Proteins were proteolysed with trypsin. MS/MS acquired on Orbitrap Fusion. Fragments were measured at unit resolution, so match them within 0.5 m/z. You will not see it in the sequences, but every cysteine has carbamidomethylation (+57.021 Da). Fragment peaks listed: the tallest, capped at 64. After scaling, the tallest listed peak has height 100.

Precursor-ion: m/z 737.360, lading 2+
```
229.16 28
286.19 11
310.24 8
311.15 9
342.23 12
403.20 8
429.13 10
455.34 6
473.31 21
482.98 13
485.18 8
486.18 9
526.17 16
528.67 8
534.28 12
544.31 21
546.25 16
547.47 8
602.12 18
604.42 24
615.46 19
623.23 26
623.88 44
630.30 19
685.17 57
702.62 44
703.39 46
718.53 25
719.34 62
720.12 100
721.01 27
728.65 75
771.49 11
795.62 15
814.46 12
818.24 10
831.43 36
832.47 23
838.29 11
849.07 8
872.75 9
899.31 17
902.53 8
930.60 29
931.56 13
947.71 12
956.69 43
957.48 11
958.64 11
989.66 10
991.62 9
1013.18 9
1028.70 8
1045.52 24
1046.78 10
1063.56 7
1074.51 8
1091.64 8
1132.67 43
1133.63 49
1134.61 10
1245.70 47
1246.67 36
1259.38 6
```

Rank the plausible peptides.
  VELSDVQTEYYK | very strong, 99%

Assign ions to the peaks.
229.16 [b2], 310.24 [y2], 342.23 [b3], 455.34 [y3-H2O], 473.31 [y3], 544.31 [b5], 703.39 [y5], 728.65 [p-H2O++], 771.49 [b7], 814.46 [y6-NH3], 831.43 [y6], 832.47 [y6 isotope], 930.60 [y7], 931.56 [y7 isotope], 1045.52 [y8], 1132.67 [y9], 1245.70 [y10], 1246.67 [y10 isotope]

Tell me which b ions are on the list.
b2, b3, b5 and b7.

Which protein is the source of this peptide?
Chromo domain-containing protein 1 (CHD1, P32657), residues 616 to 627.

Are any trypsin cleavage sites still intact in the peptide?
Zero.

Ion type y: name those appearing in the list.
y2, y3, y5, y6, y7, y8, y9 and y10.